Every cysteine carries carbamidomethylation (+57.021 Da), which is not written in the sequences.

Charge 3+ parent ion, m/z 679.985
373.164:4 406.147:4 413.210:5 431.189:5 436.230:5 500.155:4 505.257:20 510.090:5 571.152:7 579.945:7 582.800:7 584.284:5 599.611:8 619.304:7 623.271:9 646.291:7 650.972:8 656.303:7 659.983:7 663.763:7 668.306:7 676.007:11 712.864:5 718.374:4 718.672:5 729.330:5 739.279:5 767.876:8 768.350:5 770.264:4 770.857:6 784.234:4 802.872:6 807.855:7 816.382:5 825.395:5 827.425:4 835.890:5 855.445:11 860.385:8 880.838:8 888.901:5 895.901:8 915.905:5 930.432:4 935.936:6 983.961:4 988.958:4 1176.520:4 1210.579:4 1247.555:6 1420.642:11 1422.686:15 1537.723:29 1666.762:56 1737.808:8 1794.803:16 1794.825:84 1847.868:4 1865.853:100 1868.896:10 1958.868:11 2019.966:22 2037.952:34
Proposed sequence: ATAGAEDTLTHDHVNPSSSK
How sure: 99%
Alternatives: none close
Calculated mass: 2036.9399 Da
Share of listed intensity explained: 53%
From protein: Dual E2 ubiquitin-conjugating enzyme/E3 ubiquitin-protein ligase BIRC6 (Birc6, O88738)
Organism: Mus musculus
Precursor neutral mass: 2036.933 Da
Fragment assignments:
505.257  y5
619.304  y6
718.374  y7
855.445  y8
888.901  y17-H2O 2+
983.961  y19 2+
1422.686  y13
1537.723  y14
1666.762  y15
1737.808  y16
1794.825  y17
1847.868  y18-H2O
1865.853  y18
2037.952  p

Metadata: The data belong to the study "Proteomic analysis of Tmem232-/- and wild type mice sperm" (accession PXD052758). Origin (species): Mus musculus. Sperm lysed in 8 M urea with protease inhibitors, sonicated, BCA-quantified, trypsin-digested, TMT-labelled; UPLC coupled to timsTOF Pro; MaxQuant search against UniProt mouse. Recorded for this sample: material: sperm from caudal epididymis; time: 8 weeks old; multiplexed genotypes: Tmem232 knockout and wild type. The digest was prepared with trypsin. MS used: timsTOF Pro. Fragments with a clear isotope pattern were recalculated as singly charged ions.